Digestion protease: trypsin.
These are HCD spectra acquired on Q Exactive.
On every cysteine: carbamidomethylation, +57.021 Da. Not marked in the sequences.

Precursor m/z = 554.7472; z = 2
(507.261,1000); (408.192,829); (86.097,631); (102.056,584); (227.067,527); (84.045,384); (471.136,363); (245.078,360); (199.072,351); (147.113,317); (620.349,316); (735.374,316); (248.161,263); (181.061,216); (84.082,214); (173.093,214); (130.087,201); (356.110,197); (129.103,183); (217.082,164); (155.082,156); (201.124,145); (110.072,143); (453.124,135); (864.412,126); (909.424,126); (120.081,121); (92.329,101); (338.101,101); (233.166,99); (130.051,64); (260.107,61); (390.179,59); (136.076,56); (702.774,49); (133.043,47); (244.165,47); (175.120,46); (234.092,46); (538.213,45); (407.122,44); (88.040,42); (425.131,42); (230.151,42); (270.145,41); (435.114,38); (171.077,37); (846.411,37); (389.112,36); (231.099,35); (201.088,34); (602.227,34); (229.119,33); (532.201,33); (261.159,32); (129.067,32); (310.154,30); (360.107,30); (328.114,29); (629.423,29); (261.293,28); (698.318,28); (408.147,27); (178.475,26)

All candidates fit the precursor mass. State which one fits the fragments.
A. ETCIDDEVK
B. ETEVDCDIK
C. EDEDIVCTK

Best fit: C
Matched b and y fragment ions: 2 for A, 2 for B and 9 for C.

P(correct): 99%
Fragment annotation:
147.11 → y1
248.16 → y2
408.19 → y3
507.26 → y4
620.35 → y5
735.37 → y6
864.41 → y7
245.08 → b2
602.23 → b5
129.10 → y1-H2O
130.09 → y1-NH3
230.15 → y2-H2O
390.18 → y3-H2O
846.41 → y7-H2O
227.07 → b2-H2O
356.11 → b3-H2O
471.14 → b4-H2O
102.06 → a1
217.08 → a2
201.12 → int. DI-CO
229.12 → int. DI
260.11 → int. VC
360.11 → int. DED
84.05 → immonium E-H2O
84.08 → immonium K-NH3
86.10 → immonium L/I
88.04 → immonium D
133.04 → immonium C(cam)